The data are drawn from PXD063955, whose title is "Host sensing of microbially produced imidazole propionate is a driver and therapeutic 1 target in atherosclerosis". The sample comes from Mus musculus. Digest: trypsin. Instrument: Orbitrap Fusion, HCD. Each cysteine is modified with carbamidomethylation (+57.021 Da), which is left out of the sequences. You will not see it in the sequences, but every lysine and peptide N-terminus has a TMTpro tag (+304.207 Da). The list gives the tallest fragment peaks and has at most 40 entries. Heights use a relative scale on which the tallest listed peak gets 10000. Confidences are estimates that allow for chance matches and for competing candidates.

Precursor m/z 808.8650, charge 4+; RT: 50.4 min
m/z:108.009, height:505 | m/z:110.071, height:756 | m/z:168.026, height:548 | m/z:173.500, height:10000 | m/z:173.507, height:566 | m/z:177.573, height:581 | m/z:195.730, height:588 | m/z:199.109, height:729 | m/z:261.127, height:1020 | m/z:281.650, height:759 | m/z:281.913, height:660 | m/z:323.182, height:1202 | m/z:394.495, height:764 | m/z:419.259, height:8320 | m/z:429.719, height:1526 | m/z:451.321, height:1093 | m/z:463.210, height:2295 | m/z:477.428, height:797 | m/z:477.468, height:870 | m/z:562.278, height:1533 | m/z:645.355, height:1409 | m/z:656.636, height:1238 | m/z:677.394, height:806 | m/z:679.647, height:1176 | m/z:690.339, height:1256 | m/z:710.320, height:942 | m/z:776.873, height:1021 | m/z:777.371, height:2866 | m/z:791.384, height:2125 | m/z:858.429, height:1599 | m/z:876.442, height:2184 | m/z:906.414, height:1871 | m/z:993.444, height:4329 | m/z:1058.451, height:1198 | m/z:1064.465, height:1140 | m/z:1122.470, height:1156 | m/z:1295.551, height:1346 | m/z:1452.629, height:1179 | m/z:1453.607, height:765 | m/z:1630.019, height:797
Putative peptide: NPESGSIEVEHCHGECISDTQVCGAR
How sure: fairly high
PTMs: only the fixed ones; Calculated mass: 3231.4304 Da; Mass error: +0.2 ppm; Explained intensity: 46%; Bond coverage: 11 of 25; Organism: Mus musculus; Neutral mass: 3231.431 Da; Order taken from the database: P2-E3, S4-S6, E8-H13, G14-I17, C23-R26
Annotated peaks: {"110.07": "imm. H", "419.26": "b1", "463.21": "y4", "562.28": "y5", "645.36": "b3", "690.34": "y6", "791.38": "y7", "858.43": "b6-18", "876.44": "b6", "906.41": "y8", "993.44": "y9", "1122.47": "y19^2", "1452.63": "y13"}